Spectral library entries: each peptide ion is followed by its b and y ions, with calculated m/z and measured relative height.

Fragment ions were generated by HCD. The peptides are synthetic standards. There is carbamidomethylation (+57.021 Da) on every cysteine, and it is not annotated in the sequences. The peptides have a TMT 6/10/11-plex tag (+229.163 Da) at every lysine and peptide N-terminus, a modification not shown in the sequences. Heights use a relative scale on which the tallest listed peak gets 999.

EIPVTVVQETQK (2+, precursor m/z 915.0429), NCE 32
[359.213, 829] b(1); [376.276, 170] y(1); [472.297, 999] b(2); [504.334, 120] y(2);
[569.350, 60] b(3); [605.382, 210] y(3); [668.418, 150] b(4); [679.398, 50] y(10)++;
[734.425, 140] y(4); [735.940, 30] y(11)++; [769.466, 130] b(5); [862.483, 220] y(5);
[868.534, 140] b(6); [961.552, 250] y(6); [967.603, 120] b(7); [1060.620, 110] y(7);
[1095.661, 60] b(8); [1161.668, 170] y(8); [1224.704, 70] b(9); [1260.736, 40] y(9);
[1325.751, 30] b(10); [1357.789, 929] y(10); [1453.810, 30] b(11); [1470.873, 100] y(11)

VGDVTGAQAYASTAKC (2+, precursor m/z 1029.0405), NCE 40
[329.239, 220] b(1); [386.260, 120] b(2); [501.287, 999] b(3); [536.306, 190] y(2);
[600.355, 140] b(4); [607.344, 110] y(3); [701.403, 100] b(5); [708.391, 80] y(4);
[758.425, 120] b(6); [795.423, 110] y(5); [829.462, 110] b(7); [866.460, 80] y(6);
[940.020, 10] b(15)++; [957.520, 120] b(8); [1028.557, 100] b(9); [1029.524, 100] y(7);
[1100.561, 40] y(8); [1191.621, 50] b(10); [1228.619, 10] y(9); [1262.658, 30] b(11);
[1356.678, 10] y(11)

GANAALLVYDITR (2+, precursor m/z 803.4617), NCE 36
[175.119, 519] y(1); [276.167, 100] y(2); [287.192, 200] b(1); [358.229, 210] b(2);
[389.251, 999] y(3); [472.272, 280] b(3); [504.278, 80] y(4); [543.309, 320] b(4);
[614.346, 649] b(5); [667.341, 100] y(5); [727.430, 819] b(6); [766.409, 120] y(6);
[840.514, 589] b(7); [879.493, 130] y(7); [939.582, 290] b(8); [992.578, 110] y(8);
[1063.615, 140] y(9); [1102.646, 50] b(9); [1134.652, 100] y(10); [1217.673, 270] b(10);
[1248.695, 110] y(11); [1319.732, 60] y(12); [1330.757, 20] b(11)